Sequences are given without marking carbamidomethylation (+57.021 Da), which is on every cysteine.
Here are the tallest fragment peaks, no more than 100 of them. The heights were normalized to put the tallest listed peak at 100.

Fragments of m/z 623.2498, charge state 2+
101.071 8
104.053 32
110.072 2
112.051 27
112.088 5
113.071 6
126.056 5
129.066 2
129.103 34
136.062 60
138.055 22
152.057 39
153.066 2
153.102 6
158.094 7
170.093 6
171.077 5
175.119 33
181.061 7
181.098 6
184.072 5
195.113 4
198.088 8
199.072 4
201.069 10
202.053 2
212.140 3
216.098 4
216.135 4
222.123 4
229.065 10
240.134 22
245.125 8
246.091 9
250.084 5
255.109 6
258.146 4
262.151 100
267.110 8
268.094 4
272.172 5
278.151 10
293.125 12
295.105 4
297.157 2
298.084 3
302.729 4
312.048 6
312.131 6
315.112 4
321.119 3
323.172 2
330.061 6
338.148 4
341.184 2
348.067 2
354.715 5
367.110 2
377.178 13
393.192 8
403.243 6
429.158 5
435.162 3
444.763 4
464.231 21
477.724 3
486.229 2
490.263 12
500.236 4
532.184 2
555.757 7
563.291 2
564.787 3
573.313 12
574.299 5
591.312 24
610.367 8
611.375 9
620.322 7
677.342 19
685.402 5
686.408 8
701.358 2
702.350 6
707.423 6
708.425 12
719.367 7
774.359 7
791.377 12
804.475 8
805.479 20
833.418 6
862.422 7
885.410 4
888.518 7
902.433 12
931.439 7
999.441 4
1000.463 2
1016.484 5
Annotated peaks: y1 175.119, y2 262.151, y3 377.178, y4 490.263, y5 591.312, y6 719.367, y7 833.418, b2 246.091, y1-NH3 158.094, y2-NH3 245.125, y6-H2O 701.358, y8-H3PO4 902.433, y9-H3PO4 1016.484, b2-NH3 229.065, b3-H3PO4 315.112, b4-H3PO4 429.158, imm. Q 101.071, imm. M 104.053, imm. R-NH3 112.088
Assignment: MNS(+79.97)NQTLDSR, 0.99
Formula: C44H77N16O22PS | Precursor mass error: -0.5 ppm | Intensity explained: 32% | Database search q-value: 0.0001 | Species: Neurospora crassa | Precursor neutral mass: 1244.485 Da

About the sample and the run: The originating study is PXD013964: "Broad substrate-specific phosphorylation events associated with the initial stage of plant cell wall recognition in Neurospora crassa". Sample source (organism): Neurospora crassa. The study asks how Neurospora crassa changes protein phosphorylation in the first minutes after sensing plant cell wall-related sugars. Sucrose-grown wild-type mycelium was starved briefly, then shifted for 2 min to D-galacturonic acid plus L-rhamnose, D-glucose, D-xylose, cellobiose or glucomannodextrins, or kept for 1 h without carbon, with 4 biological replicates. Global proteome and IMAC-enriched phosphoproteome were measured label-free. The sample was digested using trypsin. The peptides were measured on Q Exactive.